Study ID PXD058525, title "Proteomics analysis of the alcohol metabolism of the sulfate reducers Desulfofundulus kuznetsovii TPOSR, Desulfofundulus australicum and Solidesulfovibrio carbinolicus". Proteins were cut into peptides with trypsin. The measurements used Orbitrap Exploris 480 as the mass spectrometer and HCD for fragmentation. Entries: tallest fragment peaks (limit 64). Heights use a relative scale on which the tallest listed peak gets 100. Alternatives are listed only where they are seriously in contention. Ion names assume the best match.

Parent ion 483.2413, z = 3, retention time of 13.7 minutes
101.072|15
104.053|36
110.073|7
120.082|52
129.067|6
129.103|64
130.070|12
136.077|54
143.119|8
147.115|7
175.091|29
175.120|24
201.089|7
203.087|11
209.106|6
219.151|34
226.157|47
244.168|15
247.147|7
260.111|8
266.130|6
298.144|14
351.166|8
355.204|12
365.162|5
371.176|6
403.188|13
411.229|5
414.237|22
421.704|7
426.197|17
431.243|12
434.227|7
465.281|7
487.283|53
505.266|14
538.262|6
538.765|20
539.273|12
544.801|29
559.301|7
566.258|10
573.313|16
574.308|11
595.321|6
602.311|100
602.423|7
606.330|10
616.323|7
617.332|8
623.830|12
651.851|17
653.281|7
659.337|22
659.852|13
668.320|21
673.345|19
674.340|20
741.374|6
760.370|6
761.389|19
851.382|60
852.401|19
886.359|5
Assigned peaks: imm(Q) = 101.072 | imm(H) = 110.073 | y1-18 = 129.103 | imm(Y) = 136.077 | y1 = 147.115 | y2-18 = 226.157 | y2 = 244.168 | b3 = 266.130 | b6^2+ = 365.162 | b4 = 403.188 | b7^2+ = 421.704 | a5 = 538.262 | b5 = 566.258 | y5 = 606.330
Peptide matches:
- GHAHYYLAQYPK [fairly confident, 90%]
Modified residues: none; Elemental formula: C69H94N18O17; Calculated monoisotopic mass: 1446.7044 Da; Explained intensity: 23%; Backbone bonds with an ion: 7 of 11; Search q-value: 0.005